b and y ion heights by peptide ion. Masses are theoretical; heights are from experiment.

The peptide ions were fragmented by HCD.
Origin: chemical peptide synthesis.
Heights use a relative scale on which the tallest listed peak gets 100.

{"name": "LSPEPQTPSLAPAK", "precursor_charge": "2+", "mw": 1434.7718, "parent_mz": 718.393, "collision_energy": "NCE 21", "peaks": {"147.113": [1, "y1+"], "201.123": [2, "b2+"], "218.150": [1, "y2+"], "298.176": [1, "b3+"], "315.203": [4, "y3+"], "386.240": [1, "y4+"], "427.219": [7, "b4+"], "456.761": [1, "y9++"], "499.324": [1, "y5+"], "505.287": [20, "y10++"], "524.271": [1, "b5+"], "569.809": [1, "y11++"], "586.356": [1, "y6+"], "618.335": [100, "y12++"], "652.330": [1, "b6+"], "661.851": [6, "y13++"], "683.409": [3, "y7+"], "753.378": [1, "b7+"], "784.456": [1, "y8+"], "850.430": [1, "b8+"], "912.515": [1, "y9+"], "937.463": [1, "b9+"], "1009.568": [12, "y10+"], "1050.547": [1, "b10+"], "1121.584": [1, "b11+"], "1138.610": [1, "y11+"], "1218.636": [1, "b12+"], "1235.663": [2, "y12+"], "1289.674": [1, "b13+"]}}

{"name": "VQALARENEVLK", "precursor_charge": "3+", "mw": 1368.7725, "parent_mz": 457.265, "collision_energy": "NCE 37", "peaks": {"147.113": [100, "y1+"], "228.134": [37, "b2+"], "260.197": [61, "y2+"], "299.171": [5, "b3+"], "359.265": [11, "y3+"], "479.769": [7, "y8++"], "488.308": [3, "y4+"], "506.265": [1, "b9++"], "536.311": [11, "y9++"], "571.830": [38, "y10++"], "602.351": [3, "y5+"], "635.859": [12, "y11++"], "731.393": [2, "y6+"], "882.479": [6, "b8+"], "887.495": [1, "y7+"], "958.532": [8, "y8+"], "1011.522": [27, "b9+"], "1071.616": [6, "y9+"]}}

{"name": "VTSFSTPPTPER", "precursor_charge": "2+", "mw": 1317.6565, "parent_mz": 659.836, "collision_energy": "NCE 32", "peaks": {"175.119": [5, "y1+"], "201.123": [13, "b2+"], "288.155": [3, "b3+"], "304.162": [1, "y2+"], "348.687": [19, "y6++"], "399.211": [2, "y7++"], "401.214": [10, "y3+"], "435.224": [1, "b4+"], "502.262": [2, "y4+"], "522.256": [3, "b5+"], "599.315": [12, "y5+"], "623.304": [1, "b6+"], "696.367": [100, "y6+"], "797.415": [18, "y7+"], "884.447": [28, "y8+"], "1031.516": [8, "y9+"], "1118.548": [18, "y10+"], "1219.595": [2, "y11+"]}}

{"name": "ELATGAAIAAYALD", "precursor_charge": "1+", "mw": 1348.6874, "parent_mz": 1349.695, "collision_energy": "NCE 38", "peaks": {"243.134": [55, "b2+"], "314.171": [90, "b3+"], "415.219": [20, "b4+"], "472.240": [12, "b5+"], "543.277": [66, "b6+"], "614.314": [100, "b7+"], "727.398": [15, "b8+"]}}

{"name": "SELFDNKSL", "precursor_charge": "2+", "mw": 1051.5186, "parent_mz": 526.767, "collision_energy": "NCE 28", "peaks": {"132.102": [7, "y1+"], "217.082": [100, "b2+"], "219.134": [7, "y2+"], "330.166": [26, "b3+"], "347.229": [7, "y3+"], "362.187": [2, "y6++"], "417.703": [1, "b7++"], "418.729": [14, "y7++"], "461.272": [12, "y4+"], "477.234": [2, "b4+"], "483.251": [1, "y8++"], "576.299": [36, "y5+"], "592.261": [7, "b5+"], "723.367": [61, "y6+"], "834.399": [1, "b7+"], "836.451": [45, "y7+"], "921.431": [7, "b8+"], "965.494": [1, "y8+"]}}

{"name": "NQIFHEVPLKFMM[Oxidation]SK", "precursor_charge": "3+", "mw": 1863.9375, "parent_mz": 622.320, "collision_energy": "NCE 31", "peaks": {"147.113": [9, "y1+"], "234.145": [11, "y2+"], "243.109": [100, "b2+"], "356.193": [28, "b3+"], "381.180": [8, "y3+"], "385.185": [14, "b6++"], "394.196": [9, "y6++"], "434.719": [3, "b7++"], "483.246": [5, "b8++"], "499.264": [48, "y8++"], "503.261": [2, "b4+"], "512.221": [13, "y4+"], "548.798": [13, "y9++"], "613.320": [9, "y10++"], "640.320": [7, "b5+"], "659.289": [44, "y5+"], "681.849": [53, "y11++"], "755.383": [63, "y12++"], "769.363": [30, "b6+"], "787.384": [27, "y6+"], "811.925": [52, "y13++"], "868.431": [38, "b7+"], "900.468": [8, "y7+"], "997.521": [58, "y8+"], "1078.568": [11, "b9+"], "1096.589": [12, "y9+"], "1225.632": [9, "y10+"]}}